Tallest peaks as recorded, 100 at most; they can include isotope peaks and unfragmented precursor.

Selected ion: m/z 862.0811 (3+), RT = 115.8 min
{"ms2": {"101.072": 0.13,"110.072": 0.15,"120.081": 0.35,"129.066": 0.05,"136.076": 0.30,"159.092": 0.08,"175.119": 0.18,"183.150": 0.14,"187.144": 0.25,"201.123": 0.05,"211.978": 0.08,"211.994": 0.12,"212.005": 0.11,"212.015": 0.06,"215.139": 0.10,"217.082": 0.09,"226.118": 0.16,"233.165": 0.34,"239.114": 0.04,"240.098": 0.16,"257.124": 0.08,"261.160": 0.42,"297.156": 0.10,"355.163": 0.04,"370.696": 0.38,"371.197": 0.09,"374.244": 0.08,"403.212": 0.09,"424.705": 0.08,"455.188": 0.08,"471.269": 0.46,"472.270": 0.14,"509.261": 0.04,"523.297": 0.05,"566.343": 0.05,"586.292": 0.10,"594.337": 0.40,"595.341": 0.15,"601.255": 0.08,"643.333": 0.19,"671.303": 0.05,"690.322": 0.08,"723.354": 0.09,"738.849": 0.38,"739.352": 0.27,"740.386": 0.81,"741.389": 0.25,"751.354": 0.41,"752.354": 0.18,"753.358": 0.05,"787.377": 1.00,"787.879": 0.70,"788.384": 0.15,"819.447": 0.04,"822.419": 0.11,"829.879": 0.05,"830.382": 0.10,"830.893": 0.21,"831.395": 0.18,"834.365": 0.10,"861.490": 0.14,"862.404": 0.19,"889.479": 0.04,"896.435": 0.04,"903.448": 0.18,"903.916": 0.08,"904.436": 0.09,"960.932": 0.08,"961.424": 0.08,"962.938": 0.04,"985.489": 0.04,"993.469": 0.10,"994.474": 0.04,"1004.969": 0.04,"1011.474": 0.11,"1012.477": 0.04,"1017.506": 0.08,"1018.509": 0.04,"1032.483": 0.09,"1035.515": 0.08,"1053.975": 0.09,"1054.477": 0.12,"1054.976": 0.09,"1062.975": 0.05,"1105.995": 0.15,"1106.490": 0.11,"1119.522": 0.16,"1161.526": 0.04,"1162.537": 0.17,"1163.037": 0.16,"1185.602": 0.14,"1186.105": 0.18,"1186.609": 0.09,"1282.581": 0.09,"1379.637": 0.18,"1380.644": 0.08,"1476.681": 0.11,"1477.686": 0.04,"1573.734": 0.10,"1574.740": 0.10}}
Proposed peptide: LFLSDGQYSPPPYSEYPPFSHR
Confidence in the match: secure
Mods: none; Formula: C122H166N28O35; Theoretical neutral mass: 2583.2070 Da; Share of listed intensity explained: 60%; Species: Homo sapiens; Measured neutral mass: 2583.221 Da; Residues the ladder does not order: L1-F2, S4-D5, G6-Y8, P18-H21
Assigned peaks: 101.07 imm Q, 110.07 imm H, 120.08 imm F, 136.08 imm Y, 175.12 y1+, 201.12 LS internal, 217.08 SE internal, 233.17 a2+, 261.16 b2+, 370.70 y6++, 371.20 y6++ iso1, 374.24 b3+, 643.33 y5+, 671.30 PPPYSE internal, 690.32 y11++, 723.35 y6-NH3+, 738.85 y12++, 739.35 y12++ iso1, 740.39 y6+, 741.39 y6+ iso1, 787.38 y13++, 787.88 y13++ iso1, 788.38 y13++ iso2, 830.89 y14++, 831.40 y14++ iso1, 903.45 y7+, 903.92 y15-NH3++, 993.47 b9-H2O+, 994.47 b9-H2O+ iso1, 1004.97 y17++, 1011.47 b9+, 1012.48 b9+ iso1, 1032.48 y8+, 1106.00 y19++, 1106.49 y19++ iso1, 1119.52 y9+, 1162.54 y20++, 1163.04 y20++ iso1, 1282.58 y10+, 1379.64 y11+, 1380.64 y11+ iso1, 1476.68 y12+, 1477.69 y12+ iso1, 1573.73 y13+, 1574.74 y13+ iso1

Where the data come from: The analysed material came from Homo sapiens. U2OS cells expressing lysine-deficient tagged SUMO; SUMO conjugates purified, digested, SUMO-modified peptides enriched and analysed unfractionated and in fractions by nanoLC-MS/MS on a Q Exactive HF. Conditions of this sample: strain: U2OS; material: cells; method: Q Exactive HF. The digest was prepared with trypsin. Fragmented using HCD.